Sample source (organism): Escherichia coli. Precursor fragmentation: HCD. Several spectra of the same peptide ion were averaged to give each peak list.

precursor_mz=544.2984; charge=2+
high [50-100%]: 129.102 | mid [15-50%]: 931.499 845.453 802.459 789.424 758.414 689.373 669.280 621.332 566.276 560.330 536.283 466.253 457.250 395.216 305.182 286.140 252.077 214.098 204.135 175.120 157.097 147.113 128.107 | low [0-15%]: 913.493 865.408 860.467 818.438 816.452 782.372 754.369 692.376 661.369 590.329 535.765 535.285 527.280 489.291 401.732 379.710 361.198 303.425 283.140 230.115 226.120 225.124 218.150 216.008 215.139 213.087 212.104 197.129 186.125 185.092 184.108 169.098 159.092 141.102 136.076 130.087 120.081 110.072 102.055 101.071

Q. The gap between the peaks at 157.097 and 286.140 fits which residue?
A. The gap comes to 129.043. The residue that fits is glutamate (E), residue mass 129.043.

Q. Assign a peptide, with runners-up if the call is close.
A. GVELEAKWR [secure]

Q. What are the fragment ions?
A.
| m/z | ion |
|---|---|
| 102.055 | E immonium |
| 129.102 | a2 |
| 157.097 | b2 |
| 159.092 | W immonium |
| 175.120 | y1 |
| 286.140 | b3 |
| 361.198 | y2 |
| 401.732 | y6++ |
| 466.253 | y7++ |
| 489.291 | y3 |
| 560.330 | y4 |
| 689.373 | y5 |
| 802.459 | y6 |
| 931.499 | y7 |

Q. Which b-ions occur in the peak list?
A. b2 and b3.

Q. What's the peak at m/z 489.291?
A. At m/z 489.291: y3, corresponding to the last 3 residues (KWR), charge 1+.

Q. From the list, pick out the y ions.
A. y1, y2, y3, y4, y5, y6 and y7.